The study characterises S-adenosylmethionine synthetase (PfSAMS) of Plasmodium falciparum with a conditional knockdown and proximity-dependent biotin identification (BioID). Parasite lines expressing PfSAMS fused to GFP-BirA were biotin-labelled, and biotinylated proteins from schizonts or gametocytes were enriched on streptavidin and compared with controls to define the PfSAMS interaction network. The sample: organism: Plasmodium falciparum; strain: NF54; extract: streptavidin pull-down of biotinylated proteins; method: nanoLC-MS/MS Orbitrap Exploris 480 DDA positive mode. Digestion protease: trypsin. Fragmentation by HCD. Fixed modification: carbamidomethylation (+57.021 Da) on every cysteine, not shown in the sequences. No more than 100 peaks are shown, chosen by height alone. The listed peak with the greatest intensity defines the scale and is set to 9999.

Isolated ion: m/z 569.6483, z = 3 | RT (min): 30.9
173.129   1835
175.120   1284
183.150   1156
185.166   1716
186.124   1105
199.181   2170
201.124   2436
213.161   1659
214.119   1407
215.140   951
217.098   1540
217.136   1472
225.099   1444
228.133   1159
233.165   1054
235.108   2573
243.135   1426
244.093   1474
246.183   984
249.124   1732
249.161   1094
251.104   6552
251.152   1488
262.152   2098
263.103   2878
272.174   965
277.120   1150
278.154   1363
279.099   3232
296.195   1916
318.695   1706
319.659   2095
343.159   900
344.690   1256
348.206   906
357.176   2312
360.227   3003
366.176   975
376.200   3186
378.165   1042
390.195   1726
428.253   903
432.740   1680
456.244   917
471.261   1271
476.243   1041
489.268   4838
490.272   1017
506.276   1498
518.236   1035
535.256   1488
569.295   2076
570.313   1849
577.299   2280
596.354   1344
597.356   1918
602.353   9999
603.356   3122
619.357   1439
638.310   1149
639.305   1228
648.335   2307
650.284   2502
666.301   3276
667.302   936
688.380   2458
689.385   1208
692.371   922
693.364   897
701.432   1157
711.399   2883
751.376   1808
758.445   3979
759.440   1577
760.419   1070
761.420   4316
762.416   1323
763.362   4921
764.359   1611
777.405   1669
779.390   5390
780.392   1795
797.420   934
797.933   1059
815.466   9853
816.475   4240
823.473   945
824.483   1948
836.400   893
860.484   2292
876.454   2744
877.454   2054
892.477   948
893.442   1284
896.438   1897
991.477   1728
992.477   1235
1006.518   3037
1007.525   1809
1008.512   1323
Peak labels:
- a2, 183.15
- int GGV, 214.12
- int LGG, 228.13
- y2, 246.18
- int PIH, 348.21
- int LEN, 357.18
- y3, 360.23
- b7²⁺, 390.20
- int VLEN, 456.24
- y4-H2O, 471.26
- y4, 489.27
- y4 13C, 490.27
- int PIHSA, 506.28
- y5, 602.35
- y5 13C, 603.36
- b6, 619.36
- int PIHSAC, 666.30
- int PIHSAC 13C, 667.30
- y6, 701.43
- y7, 758.45
- b7, 779.39
- b7 13C, 780.39
- y15²⁺, 797.42
- y8, 815.47
- y8 13C, 816.48
- b8, 892.48
- b10, 1006.52
- b10 13C, 1007.53
Putative peptide: LPIHSACLGGVLENVK - 99%
Chemical formula: C75H127N21O22S
Mass error: +2.7 ppm
Explained intensity: 37%
Cleavages seen: 10 of 15
Observed mass: 1705.923 Da
Order not shown by the fragments: P2-A6, V15-K16
Probable second peptide in the scan: FDILDQEMK (2+), giving b2 263.10, y2 278.15, y4 535.26, y5 650.28, y7 876.45, y8 991.48